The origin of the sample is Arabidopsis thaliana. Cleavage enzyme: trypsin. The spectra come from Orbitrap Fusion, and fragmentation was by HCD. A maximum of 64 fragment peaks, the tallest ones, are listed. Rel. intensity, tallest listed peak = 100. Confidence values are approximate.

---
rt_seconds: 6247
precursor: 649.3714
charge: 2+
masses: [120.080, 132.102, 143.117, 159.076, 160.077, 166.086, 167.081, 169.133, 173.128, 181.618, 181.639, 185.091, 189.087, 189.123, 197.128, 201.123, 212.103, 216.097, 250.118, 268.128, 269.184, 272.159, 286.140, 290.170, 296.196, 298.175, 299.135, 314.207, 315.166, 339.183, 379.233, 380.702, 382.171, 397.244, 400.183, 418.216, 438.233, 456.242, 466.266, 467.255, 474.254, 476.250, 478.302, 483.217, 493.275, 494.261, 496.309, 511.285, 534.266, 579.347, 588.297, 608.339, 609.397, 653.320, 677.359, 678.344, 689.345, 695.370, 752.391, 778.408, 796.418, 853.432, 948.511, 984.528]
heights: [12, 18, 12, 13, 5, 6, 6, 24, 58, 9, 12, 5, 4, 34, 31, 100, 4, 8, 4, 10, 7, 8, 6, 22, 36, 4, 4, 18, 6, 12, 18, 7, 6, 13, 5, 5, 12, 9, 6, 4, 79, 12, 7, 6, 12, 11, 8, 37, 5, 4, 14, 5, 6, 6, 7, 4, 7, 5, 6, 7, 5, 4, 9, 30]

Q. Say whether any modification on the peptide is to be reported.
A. No modification to report.

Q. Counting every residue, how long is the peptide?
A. Length: 13 residues.

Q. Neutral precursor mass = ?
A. 1296.728 Da; that is (m/z − 1.00728) times 2.

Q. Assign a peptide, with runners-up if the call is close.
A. SLIPVVTNPSTGL (99%)

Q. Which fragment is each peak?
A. [(132.102, "y1"), (159.076, "int TG"), (167.081, "int PS-H2O"), (169.133, "int PV-CO"), (173.128, "a2"), (185.091, "int PS"), (189.087, "int ST"), (189.123, "y2"), (197.128, "int PV"), (201.123, "b2"), (212.103, "int NP"), (216.097, "int TN"), (268.128, "int PST-H2O"), (272.159, "y3-H2O"), (286.140, "int PST"), (290.170, "y3"), (296.196, "b3-H2O"), (299.135, "int NPS"), (314.207, "b3"), (315.166, "int VTN"), (397.244, "int PVVT"), (400.183, "int TNPS"), (456.242, "y5-H2O"), (474.254, "y5"), (511.285, "int PVVTN"), (588.297, "y6"), (608.339, "int PVVTNP"), (609.397, "b6"), (689.345, "y7"), (984.528, "y10")]

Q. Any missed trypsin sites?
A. No, none.